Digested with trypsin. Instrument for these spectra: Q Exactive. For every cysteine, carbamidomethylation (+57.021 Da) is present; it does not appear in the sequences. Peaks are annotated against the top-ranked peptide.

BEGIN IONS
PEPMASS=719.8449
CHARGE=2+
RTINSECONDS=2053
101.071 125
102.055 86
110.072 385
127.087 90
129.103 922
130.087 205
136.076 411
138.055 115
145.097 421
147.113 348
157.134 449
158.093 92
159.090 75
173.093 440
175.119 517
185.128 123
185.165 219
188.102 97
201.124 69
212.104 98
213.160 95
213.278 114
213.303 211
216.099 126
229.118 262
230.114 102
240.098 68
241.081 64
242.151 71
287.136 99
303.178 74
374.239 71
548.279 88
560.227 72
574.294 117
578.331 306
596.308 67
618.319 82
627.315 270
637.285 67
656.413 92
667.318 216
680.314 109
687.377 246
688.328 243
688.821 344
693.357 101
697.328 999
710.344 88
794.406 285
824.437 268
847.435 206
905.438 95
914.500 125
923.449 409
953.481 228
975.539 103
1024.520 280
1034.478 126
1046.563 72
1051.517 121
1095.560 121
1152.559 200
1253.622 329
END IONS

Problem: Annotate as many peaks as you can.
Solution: 147.11 is y1+ +K, 374.24 is y3+ +QV, 578.33 is y5+ +GF, 693.36 is y6+ +D, 794.41 is y7+ +T, 923.45 is y8+ +E, 1051.52 is y9+ +Q, 1152.56 is y10+ +T, 173.09 is b2+ +TA, 287.14 is b3+ +N, 129.10 is y1-H2O+, 130.09 is y1-NH3+, 905.44 is y8-H2O+, 1034.48 is y9-NH3+, 145.10 is a2+, 101.07 is immonium Q, 102.06 is immonium E

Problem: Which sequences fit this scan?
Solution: TANTQETDGFQVK [high, 99%]
Likely also present: AIGTAAEHIAQAER, charge 2, m/z 719.38; its peaks: 175.12 is y1+, 185.13 is b2+, 242.15 is b3+, 574.29 is y5+, 687.38 is y6+, 824.44 is y7+, 953.48 is y8+, 1024.52 is y9+, 1095.56 is y10+, 1253.62 is y12+